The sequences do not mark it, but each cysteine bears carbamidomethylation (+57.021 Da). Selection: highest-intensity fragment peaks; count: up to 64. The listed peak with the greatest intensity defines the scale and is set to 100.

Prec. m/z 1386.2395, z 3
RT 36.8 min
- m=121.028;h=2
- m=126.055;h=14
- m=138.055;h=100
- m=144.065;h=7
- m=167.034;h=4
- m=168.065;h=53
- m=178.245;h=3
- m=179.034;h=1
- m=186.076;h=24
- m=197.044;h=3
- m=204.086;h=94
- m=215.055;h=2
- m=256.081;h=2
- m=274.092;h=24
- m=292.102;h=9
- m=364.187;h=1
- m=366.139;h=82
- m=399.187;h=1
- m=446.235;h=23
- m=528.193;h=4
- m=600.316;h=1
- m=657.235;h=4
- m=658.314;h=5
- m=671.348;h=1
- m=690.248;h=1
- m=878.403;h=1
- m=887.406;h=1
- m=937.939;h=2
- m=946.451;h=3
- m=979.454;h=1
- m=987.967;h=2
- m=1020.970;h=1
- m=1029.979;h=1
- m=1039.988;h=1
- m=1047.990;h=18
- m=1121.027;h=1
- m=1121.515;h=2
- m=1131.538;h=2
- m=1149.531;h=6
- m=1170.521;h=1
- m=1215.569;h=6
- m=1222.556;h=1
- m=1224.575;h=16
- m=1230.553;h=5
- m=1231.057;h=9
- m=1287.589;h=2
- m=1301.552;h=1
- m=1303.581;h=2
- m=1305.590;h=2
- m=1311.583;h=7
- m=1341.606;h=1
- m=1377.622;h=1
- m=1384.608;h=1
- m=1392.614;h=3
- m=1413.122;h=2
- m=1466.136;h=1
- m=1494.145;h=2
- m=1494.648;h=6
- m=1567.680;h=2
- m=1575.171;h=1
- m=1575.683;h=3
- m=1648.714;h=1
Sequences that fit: {"TVYVHAN[Glycan:HexNAc5Hex5Fuc1NeuAc1]QTGYPDPSSR isolated at M+2": "90%"}
Modifications: an N-glycan of composition HexNAc5Hex5Fuc1NeuAc1 on N7
Elemental formula: C169H264N30O90
Calculated mass: 4153.7004 Da
Explained intensity: 83%
Source protein: Aggrecan core protein (ACAN, P16112)
Location: 327-343
Stretches of unproven order: T1-Y3, V4-H5, N7-Q8, G10-Y11, P12-D13, P14-R17
Fragment annotation: [(138.055, "HexNAc fragment oxonium"), (144.065, "HexNAc fragment oxonium"), (168.065, "HexNAc-2H2O oxonium"), (186.076, "HexNAc-H2O oxonium"), (204.086, "HexNAc oxonium"), (274.092, "NeuAc-H2O oxonium"), (292.102, "NeuAc oxonium"), (364.187, "b(3)"), (366.139, "HexHexNAc oxonium"), (446.235, "y(4)"), (528.193, "Hex2HexNAc oxonium"), (600.316, "b(5)"), (657.235, "HexHexNAcNeuAc oxonium"), (658.314, "y(6)"), (671.348, "b(6)"), (878.403, "y(8)"), (887.406, "y(16)-NH3 2+"), (946.451, "Y0 2+"), (979.454, "y(9)"), (1047.990, "Y1 2+"), (1121.027, "Y1+Fuc 2+"), (1149.531, "Y2 2+"), (1222.556, "Y2+Fuc 2+"), (1230.553, "Y3 2+"), (1231.057, "Y3 2+ iso1"), (1311.583, "Y4 2+"), (1392.614, "Y5 2+")]

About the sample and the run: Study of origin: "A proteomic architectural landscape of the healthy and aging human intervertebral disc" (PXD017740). The sample analysed here came from Homo sapiens. Pulverised disc tissue extracted with 4M GuHCl, ethanol precipitated, reduced/alkylated, trypsin/LysC digested, high-pH reversed-phase fractionated into 4 fractions; nanoLC C18 50 cm, Orbitrap Fusion Lumos, positive DDA, HCD, label-free MaxQuant LFQ. Cleavage enzyme: trypsin. Instrument used: Orbitrap Fusion Lumos. Fragmentation used: HCD.